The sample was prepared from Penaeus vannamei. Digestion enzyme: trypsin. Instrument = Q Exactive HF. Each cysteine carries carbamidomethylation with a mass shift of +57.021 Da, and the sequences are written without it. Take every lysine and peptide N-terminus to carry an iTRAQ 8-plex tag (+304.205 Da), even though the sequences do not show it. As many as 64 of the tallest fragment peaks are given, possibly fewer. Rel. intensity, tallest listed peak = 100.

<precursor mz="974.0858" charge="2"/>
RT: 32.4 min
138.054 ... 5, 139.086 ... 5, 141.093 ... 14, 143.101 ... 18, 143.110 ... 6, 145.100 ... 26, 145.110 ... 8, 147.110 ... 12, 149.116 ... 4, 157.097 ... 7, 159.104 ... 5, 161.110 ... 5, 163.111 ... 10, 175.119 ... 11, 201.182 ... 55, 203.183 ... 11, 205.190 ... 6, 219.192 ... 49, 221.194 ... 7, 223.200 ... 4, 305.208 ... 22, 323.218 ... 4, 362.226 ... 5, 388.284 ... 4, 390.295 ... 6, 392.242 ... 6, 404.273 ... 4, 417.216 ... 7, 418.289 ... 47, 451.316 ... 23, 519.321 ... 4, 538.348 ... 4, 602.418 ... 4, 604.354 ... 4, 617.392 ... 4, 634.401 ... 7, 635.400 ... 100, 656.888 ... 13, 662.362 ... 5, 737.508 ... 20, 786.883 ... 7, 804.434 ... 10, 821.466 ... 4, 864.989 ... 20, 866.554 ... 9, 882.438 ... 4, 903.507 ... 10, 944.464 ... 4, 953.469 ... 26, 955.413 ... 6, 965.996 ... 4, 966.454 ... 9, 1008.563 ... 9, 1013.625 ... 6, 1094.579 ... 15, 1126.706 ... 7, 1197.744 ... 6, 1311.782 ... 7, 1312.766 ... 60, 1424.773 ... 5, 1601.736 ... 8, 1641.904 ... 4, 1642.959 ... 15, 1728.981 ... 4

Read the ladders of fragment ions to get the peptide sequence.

Given a precursor m/z of 974.0858 and a charge of 2+, the neutral mass equals 1946.157 Da.

The y-ion series, read from the C-terminus, with a start of 19.018 (water plus a proton):
y1 451.316: +432.298 = K(+304.21)
y2 538.348: +87.032 = S
y3 635.400: +97.052 = P
y? 821.466: +186.066 = a gap consistent with W, or A + D, or E + G
Difference between MH+ and the last y ion: 1125.70 = an open gap

Reading from the N-terminal end, the b series starts at a proton (1.007):
b1 737.508: +736.501 = K(+304.21) with the terminal +304.21
b2 866.554: +129.046 = E
b3 1013.625: +147.071 = F
b4 1126.706: +113.081 = L/I
b5 1197.744: +71.038 = A
b6 1312.766: +115.022 = D
Gap between the last b ion and the whole peptide (MH+, less water): 616.39 = an open gap

The matched peptide is KEFLADPSK, calculated mass 1946.160 Da. Caveat: nothing in these steps tells L from I.

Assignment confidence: secure
What each peak is: 635.400: y3, 1312.766: b6, 451.316: y1, 737.508: b1, 656.888: b6(2+), 804.434: y5-NH3, 866.554: b2, 1126.706: b4, 1197.744: b5, 1013.625: b3, 821.466: y5, 617.392: y3-H2O, 538.348: y2